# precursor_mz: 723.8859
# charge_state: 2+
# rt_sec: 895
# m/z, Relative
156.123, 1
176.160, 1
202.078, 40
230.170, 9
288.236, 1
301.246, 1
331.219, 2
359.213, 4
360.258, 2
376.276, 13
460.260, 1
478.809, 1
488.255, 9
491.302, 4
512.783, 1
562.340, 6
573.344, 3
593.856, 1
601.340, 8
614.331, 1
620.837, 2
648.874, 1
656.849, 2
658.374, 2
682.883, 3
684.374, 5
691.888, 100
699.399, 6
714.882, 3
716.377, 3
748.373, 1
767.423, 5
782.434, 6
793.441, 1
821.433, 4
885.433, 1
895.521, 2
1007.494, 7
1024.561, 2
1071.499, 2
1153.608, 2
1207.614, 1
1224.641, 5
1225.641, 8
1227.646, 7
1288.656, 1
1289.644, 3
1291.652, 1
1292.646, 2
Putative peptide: (+229.16)-EELM(+15.99)HADK(+229.16), almost certain, 99%
Molecular formula: C56[13C]8H105N13[15N]2O20S
Error: -1.2 ppm
Intensity explained: 66%
Bonds covered: 7 of 7
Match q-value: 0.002
Observed mass: 1445.757 Da
Stretches of unproven order: none
Fragment matches: 230.17 is whole tag, 331.22 is a1, 359.21 is b1, 376.28 is y1, 460.26 is a2, 488.26 is b2, 491.30 is y2, 562.34 is y3, 573.34 is a3, 601.34 is b3, 684.37 is b4-CH4SO, 691.89 is parent-CH4SO²⁺, 699.40 is y4, 714.88 is parent-H2O²⁺, 748.37 is b4, 782.43 is y5-CH4SO, 821.43 is b5-CH4SO, 885.43 is b5, 895.52 is y6-CH4SO, 1007.49 is b7-CH4SO, 1024.56 is y7-CH4SO, 1071.50 is b7

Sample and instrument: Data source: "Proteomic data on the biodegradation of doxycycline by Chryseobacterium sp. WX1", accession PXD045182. The sample was taken from Chryseobacterium sp. P567. Sample details: strain: WX1; material: cells; time: 24 h; medium: doxycycline degradation medium. The sample was digested using trypsin. Acquired on Orbitrap Exploris 480 with HCD.